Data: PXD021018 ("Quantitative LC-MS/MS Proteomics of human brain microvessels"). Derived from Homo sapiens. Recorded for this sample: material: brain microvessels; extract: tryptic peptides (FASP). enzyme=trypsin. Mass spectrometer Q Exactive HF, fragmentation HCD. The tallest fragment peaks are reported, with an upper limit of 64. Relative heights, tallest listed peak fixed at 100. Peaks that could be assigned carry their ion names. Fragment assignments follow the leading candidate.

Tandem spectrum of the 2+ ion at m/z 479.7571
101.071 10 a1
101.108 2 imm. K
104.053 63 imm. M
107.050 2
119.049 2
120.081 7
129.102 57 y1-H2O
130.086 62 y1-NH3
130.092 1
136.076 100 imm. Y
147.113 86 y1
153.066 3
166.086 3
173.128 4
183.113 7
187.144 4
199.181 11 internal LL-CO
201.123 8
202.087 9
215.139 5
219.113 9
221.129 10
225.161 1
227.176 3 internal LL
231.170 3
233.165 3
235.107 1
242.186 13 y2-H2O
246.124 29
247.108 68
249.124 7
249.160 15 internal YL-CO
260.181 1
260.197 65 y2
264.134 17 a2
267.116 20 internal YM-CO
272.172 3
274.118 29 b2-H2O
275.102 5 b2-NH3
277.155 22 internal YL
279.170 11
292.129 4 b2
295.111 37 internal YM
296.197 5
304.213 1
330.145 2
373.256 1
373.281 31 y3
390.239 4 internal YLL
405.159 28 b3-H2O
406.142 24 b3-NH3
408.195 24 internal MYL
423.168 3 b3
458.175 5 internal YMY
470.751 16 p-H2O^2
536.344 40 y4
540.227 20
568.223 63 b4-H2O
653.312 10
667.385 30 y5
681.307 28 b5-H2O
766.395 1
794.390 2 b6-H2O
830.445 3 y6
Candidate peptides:
1) QYMYLLK, very strong
Mods: none
Calculated mass: 957.4994 Da
Matched intensity: 79%
Bond coverage: 6 of 6
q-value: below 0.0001
Source protein: Fibrinogen beta chain (FGB, P02675)
Residues: 146-152
Taxon: Homo sapiens
Observed mass: 957.500 Da
Cleavage: one end was not made by the enzyme
Order not fixed by the main ion series: none